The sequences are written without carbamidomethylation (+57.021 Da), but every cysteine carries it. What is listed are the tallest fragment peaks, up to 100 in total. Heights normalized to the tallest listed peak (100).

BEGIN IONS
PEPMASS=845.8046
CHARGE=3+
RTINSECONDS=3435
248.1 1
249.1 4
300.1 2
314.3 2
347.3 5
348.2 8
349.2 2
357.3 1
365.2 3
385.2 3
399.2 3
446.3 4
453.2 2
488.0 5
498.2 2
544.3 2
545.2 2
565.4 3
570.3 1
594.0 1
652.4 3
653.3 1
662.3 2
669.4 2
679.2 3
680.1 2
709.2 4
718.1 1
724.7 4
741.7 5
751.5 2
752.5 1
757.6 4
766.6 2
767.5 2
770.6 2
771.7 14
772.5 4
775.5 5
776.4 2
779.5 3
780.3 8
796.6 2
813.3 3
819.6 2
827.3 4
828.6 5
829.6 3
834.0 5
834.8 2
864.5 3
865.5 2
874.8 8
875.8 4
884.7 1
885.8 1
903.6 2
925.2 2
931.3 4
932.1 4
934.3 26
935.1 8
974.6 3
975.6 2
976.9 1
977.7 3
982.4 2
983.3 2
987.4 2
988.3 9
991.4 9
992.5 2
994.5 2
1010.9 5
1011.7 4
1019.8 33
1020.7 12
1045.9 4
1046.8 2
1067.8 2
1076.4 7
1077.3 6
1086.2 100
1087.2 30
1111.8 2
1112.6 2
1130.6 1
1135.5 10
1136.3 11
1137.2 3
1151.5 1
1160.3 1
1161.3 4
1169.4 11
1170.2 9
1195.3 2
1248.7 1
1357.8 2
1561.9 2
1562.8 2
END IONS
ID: VVDALGNPIDGKGPIDAKLTDAVEK [0.99]
Theoretical neutral mass: 2534.3592 Da
Mass error: +12.9 ppm
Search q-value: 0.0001
Observed mass: 2534.392 Da
Residues the ladder does not order: D3-A4, P8-D10, G11-K12, G13-D16, A17-K18, L19-T20, A22-K25
Peaks accounted for: 385.2 -> b(4)+ | 446.3 -> y(4)+ | 488.0 -> y(9)++ | 498.2 -> b(5)+ | 652.4 -> b(7)-NH3+ | 653.3 -> b(7)-NH3+ M+1 | 669.4 -> b(7)+ | 679.2 -> y(13)++ | 771.7 -> y(15)++ | 775.5 -> y(7)+ | 776.4 -> y(7)+ M+1 | 934.3 -> y(18)++ | 974.6 -> y(9)+ | 975.6 -> y(9)+ M+1 | 988.3 -> b(20)++ | 991.4 -> y(19)++ | 1019.8 -> y(20)++ | 1076.4 -> y(21)++ | 1169.4 -> y(23)++

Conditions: Recorded for this sample: organism: Azotobacter chroococcum; strain: NCIMB 8003; material: cells. Proteins were subjected to digestion with trypsin. The mass spectrometer used was Orbitrap Fusion, with CID as the fragmentation method. The fragment scans are low resolution (about ±0.5 m/z).